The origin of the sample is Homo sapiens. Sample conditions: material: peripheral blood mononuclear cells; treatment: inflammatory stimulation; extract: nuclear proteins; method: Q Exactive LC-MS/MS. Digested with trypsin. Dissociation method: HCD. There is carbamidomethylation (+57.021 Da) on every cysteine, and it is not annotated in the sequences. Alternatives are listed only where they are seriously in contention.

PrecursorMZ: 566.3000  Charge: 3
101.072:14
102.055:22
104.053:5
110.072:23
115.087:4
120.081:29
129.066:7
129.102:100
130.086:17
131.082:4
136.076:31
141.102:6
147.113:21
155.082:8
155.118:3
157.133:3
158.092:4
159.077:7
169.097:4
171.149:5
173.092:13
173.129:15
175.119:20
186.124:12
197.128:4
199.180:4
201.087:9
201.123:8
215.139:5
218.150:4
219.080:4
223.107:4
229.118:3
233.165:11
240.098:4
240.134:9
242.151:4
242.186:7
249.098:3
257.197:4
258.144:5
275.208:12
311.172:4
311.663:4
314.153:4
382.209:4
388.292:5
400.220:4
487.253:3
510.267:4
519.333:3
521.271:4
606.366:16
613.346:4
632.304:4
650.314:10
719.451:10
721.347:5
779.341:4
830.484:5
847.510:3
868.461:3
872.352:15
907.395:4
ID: AEKASYAEQLSMLKK
Posterior probability: 0.90
Chemical formula: C74H125N19O24S; Calculated monoisotopic mass: 1695.8866 Da; Explained intensity: 54%; From protein: Nuclear mitotic apparatus protein 1 (NUMA1, Q14980); Residues: 1428-1442; Taxon: Homo sapiens
Fragment matches:
mz,ion
147.113,y1
275.208,y2
388.292,y3
519.333,y4
606.366,y5
719.451,y6
847.510,y7
201.087,b2
400.220,b4
487.253,b5
650.314,b6
721.347,b7
129.102,y1-18
130.086,y1-17
257.197,y2-18
830.484,y7-17
311.172,b3-18
382.209,b4-18
632.304,b6-18
173.092,a2
101.072,imm. Q
102.055,imm. E
104.053,imm. M
136.076,imm. Y